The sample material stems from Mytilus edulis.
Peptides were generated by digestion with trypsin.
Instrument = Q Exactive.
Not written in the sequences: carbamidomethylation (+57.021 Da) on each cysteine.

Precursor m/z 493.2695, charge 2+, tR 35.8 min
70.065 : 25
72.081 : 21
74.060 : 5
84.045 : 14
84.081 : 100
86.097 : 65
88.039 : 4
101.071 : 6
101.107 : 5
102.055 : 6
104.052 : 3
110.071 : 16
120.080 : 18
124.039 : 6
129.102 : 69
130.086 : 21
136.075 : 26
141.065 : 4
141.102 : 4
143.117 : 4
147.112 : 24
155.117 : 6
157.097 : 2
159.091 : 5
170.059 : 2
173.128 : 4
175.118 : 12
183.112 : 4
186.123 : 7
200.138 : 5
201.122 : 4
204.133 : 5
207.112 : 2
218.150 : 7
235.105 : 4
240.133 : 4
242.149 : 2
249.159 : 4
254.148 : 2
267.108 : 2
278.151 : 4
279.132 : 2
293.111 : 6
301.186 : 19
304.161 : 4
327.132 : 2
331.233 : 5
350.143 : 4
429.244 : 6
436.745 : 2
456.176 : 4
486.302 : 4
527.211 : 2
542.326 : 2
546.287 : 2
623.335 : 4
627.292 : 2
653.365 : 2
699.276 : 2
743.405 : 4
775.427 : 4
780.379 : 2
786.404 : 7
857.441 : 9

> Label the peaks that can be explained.
84.081 K-NH3 immonium; 129.102 y1-H2O; 86.097 L/I immonium; 136.075 Y immonium; 147.112 y1; 130.086 y1-NH3; 84.045 E-H2O immonium; 857.441 y7; 218.150 y2; 786.404 y6; 102.055 E immonium; 331.233 y3; 101.107 a1; 200.138 b2; 201.122 y2-NH3; 623.335 y5; 456.176 int(YYE); 183.112 b2-NH3; 527.211 int(AYYE)

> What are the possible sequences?
KAYYELAK
Chance of being right: 0.99
Other possibilities: none close

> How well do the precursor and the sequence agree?
With a calculated m/z of 493.2713, the error comes to -3.6 ppm.

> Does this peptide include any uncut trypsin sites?
1 altogether: after K1.

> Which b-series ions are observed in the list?
b2.

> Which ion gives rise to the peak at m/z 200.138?
The peak at m/z 200.138 comes from b2, that is, the first 2 residues (KA), charge 1+.